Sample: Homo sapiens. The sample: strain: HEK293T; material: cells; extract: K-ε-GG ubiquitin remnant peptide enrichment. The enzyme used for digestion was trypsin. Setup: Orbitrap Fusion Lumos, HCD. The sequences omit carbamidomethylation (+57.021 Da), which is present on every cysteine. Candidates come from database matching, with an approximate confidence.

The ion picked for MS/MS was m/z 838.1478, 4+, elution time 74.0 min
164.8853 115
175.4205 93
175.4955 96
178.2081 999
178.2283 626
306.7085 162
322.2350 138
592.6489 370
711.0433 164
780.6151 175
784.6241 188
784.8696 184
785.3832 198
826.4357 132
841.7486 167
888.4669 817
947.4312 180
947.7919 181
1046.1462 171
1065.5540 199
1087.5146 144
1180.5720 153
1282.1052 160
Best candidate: VDPSLM[+15.9949]EDSDDGPSLPTK[+114.0429]QNEEFRPFIR (60%); alternatively another sequence or form (40%)
Assigned peaks: 888.4669: y13++; 592.6489: y13+++; 1065.5540: y17++; 784.6241: y26++++; 784.8696: y26++++ isotope; 1180.5720: y19++